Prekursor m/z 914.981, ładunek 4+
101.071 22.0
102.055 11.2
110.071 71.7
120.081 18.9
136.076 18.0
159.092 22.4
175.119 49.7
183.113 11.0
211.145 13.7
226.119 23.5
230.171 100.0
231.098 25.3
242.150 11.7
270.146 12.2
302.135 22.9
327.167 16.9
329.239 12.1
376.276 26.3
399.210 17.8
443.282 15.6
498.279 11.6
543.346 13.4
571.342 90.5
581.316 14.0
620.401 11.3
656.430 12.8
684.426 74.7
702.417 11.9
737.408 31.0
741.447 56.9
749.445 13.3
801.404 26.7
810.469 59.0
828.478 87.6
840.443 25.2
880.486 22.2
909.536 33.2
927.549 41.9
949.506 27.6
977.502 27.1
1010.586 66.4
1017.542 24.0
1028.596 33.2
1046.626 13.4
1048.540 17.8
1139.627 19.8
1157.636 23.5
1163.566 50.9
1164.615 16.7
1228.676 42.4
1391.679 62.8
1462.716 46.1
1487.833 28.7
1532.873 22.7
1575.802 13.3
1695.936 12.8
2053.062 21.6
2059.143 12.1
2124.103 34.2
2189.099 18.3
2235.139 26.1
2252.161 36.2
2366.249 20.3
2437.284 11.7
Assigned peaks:
101.071: immonium Q
102.055: immonium E
110.071: immonium H
159.092: immonium W
175.119: y(1)
230.171: intact tag
231.098: internal TE
242.150: internal QI
302.135: internal TEA
329.239: b(1)
399.210: y(3)
443.282: b(2)
498.279: y(4)
543.346: a(3)
571.342: b(3)
581.316: y(5)-CH4SO
656.430: a(4)
684.426: b(4)
702.417: internal AC(+57.02)K(+229.16)L
737.408: y(7)-CH4SO
741.447: b(5)
801.404: y(7)
810.469: b(6)-H2O
828.478: b(6)
909.536: b(7)-H2O
927.549: b(7)
1010.586: b(8)-H2O
1028.596: b(8)
1139.627: b(9)-H2O
1157.636: b(9)
1228.676: b(10)
2053.062: y(16)-CH4SO
2124.103: y(17)-CH4SO
2252.161: y(18)-CH4SO
Interpretation: (+229.16)-VNQIGSVTEAIQAC(+57.02)K(+229.16)LAQENGWGVM(+15.99)VSHR - 0.99
PTMs: a TMT 6/10/11-plex tag on the N-terminus, carbamidomethylation on C14, a TMT 6/10/11-plex tag on K15 and oxidation on M25
Chemical formula: C151[13C]8H260N44[15N]2O48S2
Monoisotopic mass: 3655.8969 Da
Cleavages seen: 14 of 28
Neutral mass: 3655.895 Da

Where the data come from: Sample source (organism): Homo sapiens. Sample details: strain: iPSC line with NKX2-1 GFP and SFTPC tdTomato reporters; material: iPSC-derived alveolar epithelial type 2 cells; genotype: doxycycline-inducible KRAS G12D in AAVS1; extract: whole proteome; tmt mix: doxycycline vs vehicle. The enzyme used for digestion was trypsin. Data were collected on Q Exactive HF-X. The software merged each recognised isotope cluster into one peak at charge 1.